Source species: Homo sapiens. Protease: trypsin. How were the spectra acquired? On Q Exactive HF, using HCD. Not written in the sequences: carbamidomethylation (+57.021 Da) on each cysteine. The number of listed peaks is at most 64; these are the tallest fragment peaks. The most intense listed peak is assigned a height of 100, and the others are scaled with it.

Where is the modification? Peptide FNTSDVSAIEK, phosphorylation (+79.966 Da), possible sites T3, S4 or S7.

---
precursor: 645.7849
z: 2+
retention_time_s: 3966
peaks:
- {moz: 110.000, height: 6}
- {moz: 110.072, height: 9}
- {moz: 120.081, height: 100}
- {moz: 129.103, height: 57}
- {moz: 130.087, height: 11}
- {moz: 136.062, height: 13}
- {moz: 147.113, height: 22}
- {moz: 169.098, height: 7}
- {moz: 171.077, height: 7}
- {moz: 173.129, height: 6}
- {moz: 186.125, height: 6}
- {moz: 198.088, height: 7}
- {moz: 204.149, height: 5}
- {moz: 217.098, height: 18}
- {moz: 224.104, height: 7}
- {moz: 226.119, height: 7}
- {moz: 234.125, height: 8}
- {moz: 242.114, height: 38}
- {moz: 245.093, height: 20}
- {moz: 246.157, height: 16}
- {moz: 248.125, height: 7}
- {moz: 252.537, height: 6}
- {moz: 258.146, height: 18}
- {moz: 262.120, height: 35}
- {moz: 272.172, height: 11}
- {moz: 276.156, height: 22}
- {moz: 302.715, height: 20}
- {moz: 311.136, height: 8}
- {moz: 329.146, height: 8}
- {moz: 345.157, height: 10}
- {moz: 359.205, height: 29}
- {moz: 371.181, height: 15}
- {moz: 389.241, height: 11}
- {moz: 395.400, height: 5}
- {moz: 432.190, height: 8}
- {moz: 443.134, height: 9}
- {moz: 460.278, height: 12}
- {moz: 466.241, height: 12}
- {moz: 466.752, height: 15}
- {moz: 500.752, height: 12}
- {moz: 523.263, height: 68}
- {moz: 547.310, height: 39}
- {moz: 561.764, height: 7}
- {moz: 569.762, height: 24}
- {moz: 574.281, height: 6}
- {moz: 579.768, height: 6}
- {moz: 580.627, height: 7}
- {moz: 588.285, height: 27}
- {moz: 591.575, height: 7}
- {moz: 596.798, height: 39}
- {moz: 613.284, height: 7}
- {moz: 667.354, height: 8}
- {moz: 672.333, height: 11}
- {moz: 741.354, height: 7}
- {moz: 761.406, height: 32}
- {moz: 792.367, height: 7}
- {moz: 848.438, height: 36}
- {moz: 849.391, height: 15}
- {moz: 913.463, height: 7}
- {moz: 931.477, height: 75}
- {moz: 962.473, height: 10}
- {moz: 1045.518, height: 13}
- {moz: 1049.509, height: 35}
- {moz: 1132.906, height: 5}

FNT(+79.97)SDVSAIEK, with T3 as the site. Fits T3, not S4: b(3) at 443.134 and y(8) at 848.438. Fits T3, not S7: y(5) at 547.310, y(7) at 761.406 and y(8) at 848.438.

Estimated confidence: 99%
Peak identities: {"120.081": "F immonium", "931.477": "y(9)-H3PO4", "523.263": "y(10)-H3PO4++", "129.103": "y(1)-H2O", "547.310": "y(5)", "596.798": "p-H3PO4++", "848.438": "y(8)", "262.120": "b(2)", "761.406": "y(7)", "147.113": "y(1)", "276.156": "y(2)", "245.093": "b(2)-NH3", "258.146": "y(2)-H2O", "1045.518": "y(10)-H3PO4", "466.241": "y(9)-H3PO4++", "460.278": "y(4)", "130.087": "y(1)-NH3", "389.241": "y(3)", "345.157": "b(3)-H3PO4", "443.134": "b(3)", "432.190": "b(4)-H3PO4", "234.125": "a(2)"}